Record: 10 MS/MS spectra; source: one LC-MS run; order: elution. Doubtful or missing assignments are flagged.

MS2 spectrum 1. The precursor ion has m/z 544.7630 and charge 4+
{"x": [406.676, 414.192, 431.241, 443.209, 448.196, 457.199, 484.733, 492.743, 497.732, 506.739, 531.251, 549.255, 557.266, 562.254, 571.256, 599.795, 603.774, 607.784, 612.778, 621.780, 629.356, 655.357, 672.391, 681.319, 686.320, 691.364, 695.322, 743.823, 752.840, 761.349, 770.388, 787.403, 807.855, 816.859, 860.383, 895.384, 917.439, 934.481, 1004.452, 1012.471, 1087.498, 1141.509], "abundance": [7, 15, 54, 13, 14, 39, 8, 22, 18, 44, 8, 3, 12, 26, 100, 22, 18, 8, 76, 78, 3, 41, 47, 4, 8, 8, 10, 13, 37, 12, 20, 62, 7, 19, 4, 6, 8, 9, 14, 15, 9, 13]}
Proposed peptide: HSGRP(+15.99)GGM(+15.99)TVETFDQLQQR (confidence 55%); else H(+15.99)SGRP(+15.99)GGMTVETFDQLQQR (confidence 15%); else another sequence or form (confidence 30%)
The peaks do not settle the modification site.
Explained peaks, assuming the first: 431.241 [y3], 672.391 [y5], 787.403 [y6], 934.481 [y7], 406.676 [b8 2+], 457.199 [b9 2+], 1012.471 [b10], 506.739 [b10 2+], 1141.509 [b11], 571.256 [b11 2+], 621.780 [b12 2+], 695.322 [b13 2+], 752.840 [b14 2+], 816.859 [b15 2+], 655.357 [y5-NH3], 770.388 [y6-NH3], 917.439 [y7-NH3], 895.384 [b9-H2O], 448.196 [b9-H2O 2+], 497.732 [b10-H2O 2+], 562.254 [b11-H2O 2+], 612.778 [b12-H2O 2+], 686.320 [b13-H2O 2+], 743.823 [b14-H2O 2+], 807.855 [b15-H2O 2+]

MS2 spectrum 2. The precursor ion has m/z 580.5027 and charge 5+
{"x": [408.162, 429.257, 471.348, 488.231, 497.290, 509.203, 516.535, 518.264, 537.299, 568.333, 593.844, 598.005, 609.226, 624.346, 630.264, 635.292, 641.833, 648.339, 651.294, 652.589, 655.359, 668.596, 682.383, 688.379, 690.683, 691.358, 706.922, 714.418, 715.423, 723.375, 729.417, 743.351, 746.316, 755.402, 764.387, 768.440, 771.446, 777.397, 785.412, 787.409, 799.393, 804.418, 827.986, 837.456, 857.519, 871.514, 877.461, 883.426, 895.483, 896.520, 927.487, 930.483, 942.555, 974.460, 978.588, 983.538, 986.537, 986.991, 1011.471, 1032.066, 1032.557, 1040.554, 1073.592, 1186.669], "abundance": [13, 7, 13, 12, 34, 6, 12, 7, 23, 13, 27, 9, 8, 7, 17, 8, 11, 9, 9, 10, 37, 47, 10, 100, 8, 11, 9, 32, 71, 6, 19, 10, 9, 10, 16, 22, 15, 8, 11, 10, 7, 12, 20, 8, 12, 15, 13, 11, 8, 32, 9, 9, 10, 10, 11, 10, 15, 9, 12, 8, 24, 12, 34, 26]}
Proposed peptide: INPYM(+15.99)SNPC(+71.04)HIELILSEKEEPVKK (confidence 80%); else INP(+15.99)YMSNPC(+71.04)HIELILSEKEEPVKK (confidence 5%)
The peaks do not settle the modification site.
Explained peaks, assuming the first: 729.417 [y6], 857.519 [y7], 429.257 [y7 2+], 986.537 [y8], 1073.592 [y9], 537.299 [y9 2+], 1186.669 [y10], 593.844 [y10 2+], 706.922 [y12 2+], 771.446 [y13 2+], 827.986 [y14 2+], 896.520 [y15 2+], 598.005 [y15 3+], 983.538 [y16 2+], 1032.066 [y17 2+], 688.379 [y17 3+], 755.402 [y19 3+], 804.418 [y20 3+], 635.292 [b5], 408.162 [int PYM(+15.99)], 651.294 [int PC(+71.04)HIE]

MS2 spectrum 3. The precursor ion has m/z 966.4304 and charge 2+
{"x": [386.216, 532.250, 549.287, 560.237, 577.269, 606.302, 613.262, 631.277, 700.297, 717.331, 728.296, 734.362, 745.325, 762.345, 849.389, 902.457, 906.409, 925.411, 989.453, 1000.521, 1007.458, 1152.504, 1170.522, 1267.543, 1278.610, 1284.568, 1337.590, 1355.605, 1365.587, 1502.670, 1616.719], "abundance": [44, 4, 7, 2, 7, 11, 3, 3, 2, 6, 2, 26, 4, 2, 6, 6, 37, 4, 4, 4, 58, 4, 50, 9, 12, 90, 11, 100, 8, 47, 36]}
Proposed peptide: TAE(+14.02)NFANYTGDQGYPGGR (confidence 85%); else another sequence or form (confidence 15%)
Explained peaks: 386.216 [y4], 549.287 [y5], 606.302 [y6], 734.362 [y7], 849.389 [y8], 906.409 [y9], 1007.458 [y10], 1170.522 [y11], 1284.568 [y12], 1355.605 [y13], 1502.670 [y14], 1616.719 [y15], 577.269 [b5], 762.345 [b7], 925.411 [b8], 532.250 [y5-NH3], 717.331 [y7-NH3], 989.453 [y10-H2O], 1152.504 [y11-H2O], 1267.543 [y12-NH3], 1337.590 [y13-H2O], 560.237 [b5-NH3], 631.277 [b6-NH3], 745.325 [b7-NH3], 1365.587 [b13-H2O]

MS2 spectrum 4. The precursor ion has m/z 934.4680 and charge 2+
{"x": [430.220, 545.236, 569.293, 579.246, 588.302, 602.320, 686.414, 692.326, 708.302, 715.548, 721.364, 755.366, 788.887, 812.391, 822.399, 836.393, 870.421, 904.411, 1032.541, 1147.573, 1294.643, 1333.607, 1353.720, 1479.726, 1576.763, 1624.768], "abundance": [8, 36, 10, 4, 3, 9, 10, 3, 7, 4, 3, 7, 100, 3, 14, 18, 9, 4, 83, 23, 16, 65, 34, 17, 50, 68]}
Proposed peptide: KYPGGAFDPLGYS(+27.99)KDPK (confidence 80%); else KYPGGAFDPLGYSK(+27.99)DPK (confidence 5%)
The peaks do not settle the modification site.
Explained peaks, assuming the first: 602.320 [y5], 822.399 [y7], 1032.541 [y9], 1147.573 [y10], 1294.643 [y11], 1479.726 [y14], 1576.763 [y15], 788.887 [y15 2+], 870.421 [y16 2+], 721.364 [b7], 836.393 [b8], 755.366 [b14 2+], 1624.768 [b15], 545.236 [int PGGAFD]

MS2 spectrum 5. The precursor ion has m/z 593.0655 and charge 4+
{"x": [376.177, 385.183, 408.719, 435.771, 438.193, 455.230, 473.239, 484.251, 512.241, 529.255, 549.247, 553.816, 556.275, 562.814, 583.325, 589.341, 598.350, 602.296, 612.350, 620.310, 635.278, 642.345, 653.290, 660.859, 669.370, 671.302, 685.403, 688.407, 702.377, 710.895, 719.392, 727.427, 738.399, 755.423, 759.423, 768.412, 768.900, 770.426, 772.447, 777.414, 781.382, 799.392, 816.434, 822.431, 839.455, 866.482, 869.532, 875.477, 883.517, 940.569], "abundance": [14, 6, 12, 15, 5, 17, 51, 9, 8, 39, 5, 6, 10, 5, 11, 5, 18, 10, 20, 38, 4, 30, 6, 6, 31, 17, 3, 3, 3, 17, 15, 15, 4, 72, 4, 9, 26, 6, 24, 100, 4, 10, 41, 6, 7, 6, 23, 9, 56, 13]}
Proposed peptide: RWADIIKPGSVNTDPVFPNN(+0.98)K (confidence 55%); else RWADIIKPGSVNTDPVFPN(+0.98)NK (confidence 45%)
The peaks do not settle the modification site.
Explained peaks, assuming the first: 376.177 [y3], 473.239 [y4], 620.310 [y5], 816.434 [y7], 408.719 [y7 2+], 529.255 [b4], 642.345 [b5], 755.423 [b6], 883.517 [b7], 562.814 [b10 2+], 612.350 [b11 2+], 669.370 [b12 2+], 777.414 [b14 2+], 875.477 [b16 2+], 455.230 [y4-H2O], 799.392 [y7-NH3], 738.399 [b6-NH3], 866.482 [b7-NH3], 553.816 [b10-H2O 2+], 660.859 [b12-NH3 2+], 710.895 [b13-H2O 2+], 768.412 [b14-H2O 2+], 768.900 [b14-NH3 2+], 727.427 [a6], 556.275 [int PGSVNT]

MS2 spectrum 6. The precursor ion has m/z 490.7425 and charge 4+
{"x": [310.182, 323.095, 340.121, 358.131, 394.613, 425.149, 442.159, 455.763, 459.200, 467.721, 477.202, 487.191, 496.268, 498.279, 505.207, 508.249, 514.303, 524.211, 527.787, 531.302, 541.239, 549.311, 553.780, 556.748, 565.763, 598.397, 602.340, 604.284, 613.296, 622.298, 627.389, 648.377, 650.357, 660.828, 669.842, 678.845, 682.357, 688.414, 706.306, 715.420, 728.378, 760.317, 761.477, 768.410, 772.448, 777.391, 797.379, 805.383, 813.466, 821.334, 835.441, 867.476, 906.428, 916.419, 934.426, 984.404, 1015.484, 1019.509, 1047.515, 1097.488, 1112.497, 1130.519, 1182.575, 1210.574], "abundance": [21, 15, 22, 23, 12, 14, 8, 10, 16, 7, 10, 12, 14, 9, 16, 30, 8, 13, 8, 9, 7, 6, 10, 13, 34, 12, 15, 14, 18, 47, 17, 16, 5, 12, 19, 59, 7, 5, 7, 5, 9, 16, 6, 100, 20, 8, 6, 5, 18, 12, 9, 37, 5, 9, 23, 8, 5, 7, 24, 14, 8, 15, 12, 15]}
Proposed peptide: ENNFVILDVRPEAEYK, carrying an aluminium ion in place of three protons (+23.958 Da) at an undetermined site (confidence 90%)
Explained peaks: 310.182 [y2], 760.317 [y6], 916.419 [y7], 1015.484 [y8], 508.249 [y8 2+], 1130.519 [y9], 565.763 [y9 2+], 622.298 [y10 2+], 678.845 [y11 2+], 728.378 [y12 2+], 358.131 [b3], 505.207 [b4], 604.284 [b5], 1112.497 [y9-H2O], 556.748 [y9-H2O 2+], 613.296 [y10-H2O 2+], 669.842 [y11-H2O 2+], 340.121 [b3-H2O], 487.191 [b4-H2O]

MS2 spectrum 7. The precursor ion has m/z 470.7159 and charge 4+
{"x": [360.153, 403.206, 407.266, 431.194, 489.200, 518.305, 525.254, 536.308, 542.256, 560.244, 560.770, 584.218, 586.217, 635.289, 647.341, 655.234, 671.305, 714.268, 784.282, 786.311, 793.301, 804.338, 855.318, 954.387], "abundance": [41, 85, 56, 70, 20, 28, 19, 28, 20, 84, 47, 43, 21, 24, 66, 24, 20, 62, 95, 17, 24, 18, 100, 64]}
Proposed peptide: APDFEAEAVFDQEFIK and an aluminium ion in place of three protons (+23.958 Da), position not fixed by the fragments (confidence 40%); else another sequence or form (confidence 60%)
Explained peaks: 407.266 [y3], 536.308 [y4], 431.194 [b4], 560.244 [b5], 784.282 [b7], 855.318 [b8], 954.387 [b9], 518.305 [y4-H2O], 647.341 [y5-NH3], 489.200 [int PDFE]

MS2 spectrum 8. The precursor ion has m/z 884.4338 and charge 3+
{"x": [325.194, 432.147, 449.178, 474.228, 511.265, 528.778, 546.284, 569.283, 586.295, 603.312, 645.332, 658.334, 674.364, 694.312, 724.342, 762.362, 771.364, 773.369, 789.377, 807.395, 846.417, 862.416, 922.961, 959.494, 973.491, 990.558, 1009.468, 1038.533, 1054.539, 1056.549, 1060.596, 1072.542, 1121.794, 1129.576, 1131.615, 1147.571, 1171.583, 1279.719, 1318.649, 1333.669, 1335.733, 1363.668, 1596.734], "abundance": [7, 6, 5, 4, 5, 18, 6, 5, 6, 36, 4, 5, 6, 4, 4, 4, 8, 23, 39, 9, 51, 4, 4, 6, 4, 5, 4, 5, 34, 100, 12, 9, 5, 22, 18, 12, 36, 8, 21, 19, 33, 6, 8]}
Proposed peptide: LTGTDVGYP(+15.99)GGLWFDPLGWGSGSPAK (confidence 35%); else another sequence or form (confidence 65%)
Explained peaks: 546.284 [y6], 603.312 [y7], 789.377 [y8], 846.417 [y9], 959.494 [y10], 1056.549 [y11], 528.778 [y11 2+], 1171.583 [y12], 586.295 [y12 2+], 1318.649 [y13], 922.961 [y18 2+], 807.395 [b8], 1147.571 [b12], 1333.669 [b13], 1038.533 [y11-H2O], 1129.576 [b12-H2O]

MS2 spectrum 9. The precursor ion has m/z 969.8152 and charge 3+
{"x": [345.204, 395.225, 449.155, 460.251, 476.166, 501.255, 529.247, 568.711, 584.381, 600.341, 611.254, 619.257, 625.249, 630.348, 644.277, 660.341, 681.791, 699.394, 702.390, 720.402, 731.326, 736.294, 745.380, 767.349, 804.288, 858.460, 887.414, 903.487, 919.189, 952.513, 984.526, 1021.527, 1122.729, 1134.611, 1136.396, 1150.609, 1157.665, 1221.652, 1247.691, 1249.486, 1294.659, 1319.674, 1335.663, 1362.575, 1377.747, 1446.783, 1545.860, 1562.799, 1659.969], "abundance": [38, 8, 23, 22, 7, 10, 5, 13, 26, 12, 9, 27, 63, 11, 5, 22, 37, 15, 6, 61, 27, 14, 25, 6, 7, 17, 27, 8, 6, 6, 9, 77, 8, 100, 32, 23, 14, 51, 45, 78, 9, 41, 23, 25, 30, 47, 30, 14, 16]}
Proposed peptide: none found

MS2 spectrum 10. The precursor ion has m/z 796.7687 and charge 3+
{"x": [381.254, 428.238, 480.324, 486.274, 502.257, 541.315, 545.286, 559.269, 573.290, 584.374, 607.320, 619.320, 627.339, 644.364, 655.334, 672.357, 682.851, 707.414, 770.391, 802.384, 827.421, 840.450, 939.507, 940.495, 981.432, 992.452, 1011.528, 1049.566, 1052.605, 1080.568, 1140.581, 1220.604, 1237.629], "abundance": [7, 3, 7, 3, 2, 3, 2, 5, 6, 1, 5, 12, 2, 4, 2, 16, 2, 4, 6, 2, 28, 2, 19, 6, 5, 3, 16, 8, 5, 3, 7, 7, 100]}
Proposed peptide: WAMLAVPGILVPEALGYGNW(+3.99)VK (confidence 85%); else another sequence or form (confidence 15%)
Explained peaks: 607.320 [y5], 770.391 [y6], 827.421 [y7], 940.495 [y8], 1011.528 [y9], 1140.581 [y10], 1237.629 [y11], 619.320 [y11 2+], 502.257 [b4], 573.290 [b5], 672.357 [b6], 939.507 [b9], 1052.605 [b10], 1220.604 [y11-NH3], 644.364 [a6], 381.254 [int LAVP], 480.324 [int PGILV]

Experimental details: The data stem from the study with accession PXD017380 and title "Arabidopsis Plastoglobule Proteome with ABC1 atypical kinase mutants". The sample analysed here came from Arabidopsis thaliana. Sample conditions: strain: Col-0; time: 2.5 weeks growth; medium: soil, 16 hour photoperiod. Digested with trypsin. Instrument: Q Exactive.